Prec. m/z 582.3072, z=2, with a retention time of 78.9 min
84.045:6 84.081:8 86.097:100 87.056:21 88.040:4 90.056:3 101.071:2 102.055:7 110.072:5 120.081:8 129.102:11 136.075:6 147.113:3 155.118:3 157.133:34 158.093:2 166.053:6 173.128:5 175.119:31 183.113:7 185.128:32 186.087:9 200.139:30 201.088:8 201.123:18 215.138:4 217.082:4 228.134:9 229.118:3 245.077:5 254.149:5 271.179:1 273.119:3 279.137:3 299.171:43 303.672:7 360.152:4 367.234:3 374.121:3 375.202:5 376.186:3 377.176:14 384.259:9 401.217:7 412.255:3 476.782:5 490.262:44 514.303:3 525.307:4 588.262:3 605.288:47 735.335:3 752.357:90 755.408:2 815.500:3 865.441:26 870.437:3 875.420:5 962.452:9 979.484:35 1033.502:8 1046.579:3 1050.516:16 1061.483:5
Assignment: LANLFDISDR
Certainty: 99%
Other contenders: nothing close
Mods: none
Molecular formula: C51H82N14O17
Theoretical neutral mass: 1162.5982 Da
Precursor mass error: +1.4 ppm
Backbone bonds with an ion: 8 of 9
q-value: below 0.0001
Source protein: ABC transporter ATP-binding protein (IGS65_003035, A0AAX1K418)
Protein positions: 116-125
Species: Streptococcus mutans
Neutral mass: 1162.600 Da
Annotated peaks:
84.045 6 ?
84.081 8 ?
86.097 100 immonium L/I
87.056 21 immonium N
88.040 4 immonium D
90.056 3 ?
101.071 2 ?
102.055 7 ?
110.072 5 ?
120.081 8 immonium F
129.102 11 ?
136.075 6 ?
147.113 3 ?
155.118 3 ?
157.133 34 a(2)+
158.093 2 y(1)-NH3+
166.053 6 ?
173.128 5 IS-CO internal
175.119 31 y(1)+
183.113 7 IS-H2O internal
185.128 32 b(2)+
186.087 9 AN internal
200.139 30 NL-CO internal
201.088 8 ?
201.123 18 IS internal
215.138 4 ?
217.082 4 ?
228.134 9 NL internal
229.118 3 DI internal
245.077 5 ?
254.149 5 ?
271.179 1 a(3)+
273.119 3 y(2)-NH3+
279.137 3 ?
299.171 43 b(3)+
303.672 7 ?
360.152 4 y(3)-NH3+
367.234 3 ?
374.121 3 ?
375.202 5 NLF internal
376.186 3 LFD internal
377.176 14 y(3)+
384.259 9 a(4)+
401.217 7 ?
412.255 3 b(4)+
476.782 5 ?
490.262 44 y(4)+
514.303 3 ?
525.307 4 ?
588.262 3 y(5)-NH3+
605.288 47 y(5)+
735.335 3 y(6)-NH3+
752.357 90 y(6)+
755.408 2 ?
815.500 3 ?
865.441 26 y(7)+
870.437 3 ?
875.420 5 ?
962.452 9 y(8)-NH3+
979.484 35 y(8)+
1033.502 8 y(9)-NH3+
1046.579 3 ?
1050.516 16 y(9)+
1061.483 5 ?

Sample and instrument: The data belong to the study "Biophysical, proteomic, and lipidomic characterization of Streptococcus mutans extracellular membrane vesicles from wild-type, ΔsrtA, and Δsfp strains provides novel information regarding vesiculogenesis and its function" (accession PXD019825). Source organism: Streptococcus mutans serotype C. Conditions of this sample: material: cytoplasmic membrane; medium: Terleckyj defined medium; genotype: wild type. The peptides result from digestion with trypsin. Acquired on Q Exactive HF.